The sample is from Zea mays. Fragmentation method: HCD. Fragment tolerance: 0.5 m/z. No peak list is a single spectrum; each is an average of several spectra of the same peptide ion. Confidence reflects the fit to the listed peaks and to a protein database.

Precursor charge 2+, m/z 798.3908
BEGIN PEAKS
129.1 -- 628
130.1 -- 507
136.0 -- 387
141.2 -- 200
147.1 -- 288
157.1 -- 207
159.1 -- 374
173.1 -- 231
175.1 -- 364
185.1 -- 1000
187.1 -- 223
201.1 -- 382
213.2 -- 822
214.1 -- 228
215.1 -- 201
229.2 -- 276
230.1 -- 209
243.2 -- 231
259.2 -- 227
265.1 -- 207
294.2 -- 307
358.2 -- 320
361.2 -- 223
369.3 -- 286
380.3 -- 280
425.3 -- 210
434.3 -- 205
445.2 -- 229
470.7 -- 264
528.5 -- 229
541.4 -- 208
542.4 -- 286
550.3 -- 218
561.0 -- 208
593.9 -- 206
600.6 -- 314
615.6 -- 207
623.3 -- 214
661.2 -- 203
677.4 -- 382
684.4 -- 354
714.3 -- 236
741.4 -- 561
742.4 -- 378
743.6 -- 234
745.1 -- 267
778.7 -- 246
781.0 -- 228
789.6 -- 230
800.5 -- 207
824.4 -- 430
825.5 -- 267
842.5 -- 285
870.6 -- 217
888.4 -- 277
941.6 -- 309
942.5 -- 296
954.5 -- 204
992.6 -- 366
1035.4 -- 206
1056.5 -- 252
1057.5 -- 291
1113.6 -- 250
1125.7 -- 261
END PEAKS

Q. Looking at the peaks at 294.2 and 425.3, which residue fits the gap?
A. The interval measures 131.1 and matches methionine (M), residue mass 131.0.

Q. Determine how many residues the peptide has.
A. Number of residues: 15.

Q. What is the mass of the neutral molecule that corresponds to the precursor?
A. Evaluating 2 × (m/z − 1.00728) gives 1594.767 Da.

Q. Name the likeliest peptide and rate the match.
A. VIVGNGPAFGC[+57.0215]VMM[+15.9949]K - 85% / VIVGNGPAFGC[+57.0215]VM[+15.9949]MK - 15%
Too few site-determining ions to place the modification firmly.

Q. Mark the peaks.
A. 129.1 y1-H2O+, 147.1 y1+, 185.1 a2+, 213.2 b2+, 294.2 y2+, 369.3 b4+, 425.3 y3+, 684.4 y5+, 741.4 y6+, 789.6 parent-H2O++, 888.4 y7+, 1056.5 y9+, 1113.6 y10+

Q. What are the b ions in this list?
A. b2 and b4.